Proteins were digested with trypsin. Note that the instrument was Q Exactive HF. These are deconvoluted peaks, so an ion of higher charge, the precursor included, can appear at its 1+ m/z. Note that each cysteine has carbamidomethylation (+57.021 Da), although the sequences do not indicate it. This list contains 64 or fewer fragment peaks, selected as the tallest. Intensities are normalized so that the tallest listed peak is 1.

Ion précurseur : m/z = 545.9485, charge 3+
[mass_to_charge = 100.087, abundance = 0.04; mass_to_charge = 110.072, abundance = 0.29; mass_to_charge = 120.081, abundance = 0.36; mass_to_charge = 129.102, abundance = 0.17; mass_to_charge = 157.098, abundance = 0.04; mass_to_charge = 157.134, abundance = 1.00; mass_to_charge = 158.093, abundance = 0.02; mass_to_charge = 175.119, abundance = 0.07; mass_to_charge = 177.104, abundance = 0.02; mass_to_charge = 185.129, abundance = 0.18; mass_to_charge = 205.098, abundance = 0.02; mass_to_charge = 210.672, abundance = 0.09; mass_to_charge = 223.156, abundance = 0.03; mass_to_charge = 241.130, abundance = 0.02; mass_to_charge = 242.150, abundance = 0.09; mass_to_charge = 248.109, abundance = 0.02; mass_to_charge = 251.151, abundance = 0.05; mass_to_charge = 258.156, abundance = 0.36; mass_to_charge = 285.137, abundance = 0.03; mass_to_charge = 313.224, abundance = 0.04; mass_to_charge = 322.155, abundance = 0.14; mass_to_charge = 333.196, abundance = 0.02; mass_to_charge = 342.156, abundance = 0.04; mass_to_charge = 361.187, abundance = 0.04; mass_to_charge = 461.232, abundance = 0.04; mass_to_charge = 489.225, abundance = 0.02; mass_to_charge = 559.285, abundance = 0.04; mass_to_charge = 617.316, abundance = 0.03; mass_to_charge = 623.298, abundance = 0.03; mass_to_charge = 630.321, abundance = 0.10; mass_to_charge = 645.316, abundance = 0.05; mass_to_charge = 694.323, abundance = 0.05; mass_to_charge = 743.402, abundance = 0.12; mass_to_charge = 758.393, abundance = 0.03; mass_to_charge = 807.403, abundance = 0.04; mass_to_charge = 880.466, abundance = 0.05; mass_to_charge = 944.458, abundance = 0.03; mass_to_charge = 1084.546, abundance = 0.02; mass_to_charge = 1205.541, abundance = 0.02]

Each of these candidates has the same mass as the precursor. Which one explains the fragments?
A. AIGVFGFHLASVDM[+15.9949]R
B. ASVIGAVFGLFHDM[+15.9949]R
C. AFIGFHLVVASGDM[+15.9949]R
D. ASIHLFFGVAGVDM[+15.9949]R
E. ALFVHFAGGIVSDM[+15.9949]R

A - AIGVFGFHLASVDM[+15.9949]R.

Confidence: 99%
Assigned peaks: {"175.119": "y1", "322.155": "y2", "694.323": "y6", "807.403": "y7", "944.458": "y8", "185.129": "b2", "242.150": "b3", "158.093": "y1-NH3", "258.156": "y2-CH4SO", "559.285": "y5-CH4SO", "630.321": "y6-CH4SO", "743.402": "y7-CH4SO", "880.466": "y8-CH4SO", "157.134": "a2", "129.102": "int(GV-CO)", "157.098": "int(GV)", "177.104": "int(FG-CO)", "205.098": "int(FG)", "223.156": "int(HL-CO)", "251.151": "int(HL)", "285.137": "int(FH)", "342.156": "int(GFH)", "361.187": "int(GVFG)", "489.225": "int(FGFH)", "110.072": "imm. H", "120.081": "imm. F"}